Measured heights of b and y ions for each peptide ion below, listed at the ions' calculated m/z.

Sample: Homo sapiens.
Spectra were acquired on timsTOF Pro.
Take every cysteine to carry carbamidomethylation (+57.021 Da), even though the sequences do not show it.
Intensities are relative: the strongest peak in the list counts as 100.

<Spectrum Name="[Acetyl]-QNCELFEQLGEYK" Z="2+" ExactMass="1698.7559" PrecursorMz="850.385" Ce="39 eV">
<mz>1255.620 1126.578 1013.494 866.425 737.383 687.277 609.324 574.193 496.240 445.150 310.176</mz>
<height>29 50 47 100 95 50 64 43 66 83 49</height>
<assignment>"y10+" "y9+" "y8+" "y7+" "y6+" "b5+" "y5+" "b4+" "y4+" "b3+" "y2+"</assignment>
</Spectrum>

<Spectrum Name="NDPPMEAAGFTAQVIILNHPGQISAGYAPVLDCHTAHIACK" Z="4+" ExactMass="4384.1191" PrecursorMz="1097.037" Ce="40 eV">
<mz>1627.832 1521.730 1309.124 1097.498 1042.506 826.340 755.303 699.361 684.266 628.324</mz>
<height>100 34 48 7 7 41 87 70 59 66</height>
<assignment>"y30++" "y13+" "y24++" "y9+" "y19++" "b8+" "b7+" "y6+" "b6+" "y5+"</assignment>
</Spectrum>

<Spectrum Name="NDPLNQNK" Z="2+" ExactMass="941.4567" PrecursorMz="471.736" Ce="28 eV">
<mz>828.421 713.394 616.341 554.257 503.257 389.214 230.077</mz>
<height>60 100 82 94 69 60 85</height>
<assignment>"y7+" "y6+" "y5+" "b5+" "y4+" "y3+" "b2+"</assignment>
</Spectrum>

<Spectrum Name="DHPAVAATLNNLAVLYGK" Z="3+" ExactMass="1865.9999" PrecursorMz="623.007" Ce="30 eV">
<mz>1288.664 1276.726 1104.641 1104.543 991.557 990.500 877.514 876.457 763.471 763.373 694.370 662.326 650.387 644.836 609.317 591.289 579.350 520.251 480.282 421.183 367.198 350.146</mz>
<height>29 33 86 28 29 67 5 42 61 100 54 29 63 43 74 42 76 64 34 62 98 72</height>
<assignment>"b13+" "y12+" "y10+" "b11+" "y9+" "b10+" "y8+" "b9+" "y7+" "b8+" "b14++" "b7+" "y6+" "b13++" "b12++" "b6+" "y5+" "b5+" "y4+" "b4+" "y3+" "b3+"</assignment>
</Spectrum>

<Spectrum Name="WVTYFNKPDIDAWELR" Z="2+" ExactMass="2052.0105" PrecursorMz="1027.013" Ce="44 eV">
<mz>1503.759 1114.553 939.472 789.389 697.334 674.362 417.246 387.203</mz>
<height>11 55 99 75 57 95 100 83</height>
<assignment>"y12+" "y9+" "b7+" "y6+" "b5+" "y5+" "y3+" "b3+"</assignment>
</Spectrum>

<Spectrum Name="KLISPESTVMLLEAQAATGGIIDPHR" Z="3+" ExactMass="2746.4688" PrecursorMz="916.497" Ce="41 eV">
<mz>1312.755 1235.649 1170.130 1107.591 1086.586 1036.553 965.516 955.546 946.507 864.469 856.477 856.469 807.447 756.921 721.402 600.339 442.302 409.231 355.270</mz>
<height>48 44 82 14 48 32 68 31 100 58 88 48 29 77 69 70 48 69 70</height>
<assignment>"b12+" "y12+" "b23++" "y11+" "b10+" "y10+" "y9+" "b9+" "y18++" "y8+" "b8+" "b16++" "y7+" "b14++" "b13++" "b11++" "b4+" "y3+" "b3+"</assignment>
</Spectrum>

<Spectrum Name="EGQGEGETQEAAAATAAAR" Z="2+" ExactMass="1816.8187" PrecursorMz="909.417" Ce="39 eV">
<mz>1446.682 1430.603 1317.639 1260.618 1131.575 1116.444 1045.407 1030.528 916.364 902.469 788.306 773.426 702.389 687.258 631.352 560.315 558.215 501.194 388.230 372.151 317.193 315.130</mz>
<height>94 64 54 48 41 28 41 100 50 84 60 48 81 61 63 64 60 90 67 84 61 47</height>
<assignment>"y15+" "b15+" "y14+" "y13+" "y12+" "b11+" "b10+" "y11+" "b9+" "y10+" "b8+" "y9+" "y8+" "b7+" "y7+" "y6+" "b6+" "b5+" "y4+" "b4+" "y3+" "b3+"</assignment>
</Spectrum>